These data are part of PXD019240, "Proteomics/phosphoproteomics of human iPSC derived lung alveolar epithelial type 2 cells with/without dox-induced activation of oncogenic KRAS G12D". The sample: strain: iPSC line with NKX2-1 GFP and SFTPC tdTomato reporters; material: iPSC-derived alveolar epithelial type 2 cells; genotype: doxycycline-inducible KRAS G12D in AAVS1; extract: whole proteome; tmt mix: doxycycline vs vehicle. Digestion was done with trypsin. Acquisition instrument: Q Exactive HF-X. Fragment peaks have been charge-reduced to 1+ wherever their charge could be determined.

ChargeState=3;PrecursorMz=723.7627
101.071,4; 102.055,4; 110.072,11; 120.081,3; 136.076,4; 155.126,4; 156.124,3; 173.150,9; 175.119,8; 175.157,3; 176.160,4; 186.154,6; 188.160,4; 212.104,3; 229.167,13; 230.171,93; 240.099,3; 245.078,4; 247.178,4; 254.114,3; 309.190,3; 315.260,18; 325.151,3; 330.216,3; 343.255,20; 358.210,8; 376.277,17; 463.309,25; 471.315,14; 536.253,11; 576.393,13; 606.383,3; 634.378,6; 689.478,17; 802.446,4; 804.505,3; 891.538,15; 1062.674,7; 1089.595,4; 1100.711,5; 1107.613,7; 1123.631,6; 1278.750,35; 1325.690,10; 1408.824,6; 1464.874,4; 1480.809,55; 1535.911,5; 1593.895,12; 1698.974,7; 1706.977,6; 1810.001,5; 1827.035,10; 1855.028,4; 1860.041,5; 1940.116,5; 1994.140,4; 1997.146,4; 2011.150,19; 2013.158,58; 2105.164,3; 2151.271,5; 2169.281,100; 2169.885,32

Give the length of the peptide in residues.
Residues: 13.

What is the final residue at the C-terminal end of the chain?
Lysine (K).

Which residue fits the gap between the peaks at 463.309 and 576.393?
The gap amounts to 113.084; the matching residue is leucine or isoleucine (L/I) at residue mass 113.084.

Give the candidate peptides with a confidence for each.
(+229.16)-IQYAK(+229.16)TDSDIISK(+229.16) - high

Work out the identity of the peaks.
376.277	y1
463.309	y2
576.393	y3
689.478	y4
804.505	y5
891.538	y6
1107.613	y8
1464.874	y9
1535.911	y10
1698.974	y11
1827.035	y12
343.255	b1
471.315	b2
634.378	b3
1062.674	b5
1278.750	b7
1480.809	b9
1593.895	b10
1706.977	b11
1089.595	y8-H2O
1810.001	y12-NH3
315.260	a1
606.383	a3
2169.281	parent
101.071	immonium Q
136.076	immonium Y
230.171	whole tag

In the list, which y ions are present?
y1, y2, y3, y4, y5, y6, y8, y9, y10, y11 and y12.

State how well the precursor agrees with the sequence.
The calculated m/z is 723.7626, so the error is +0.1 ppm.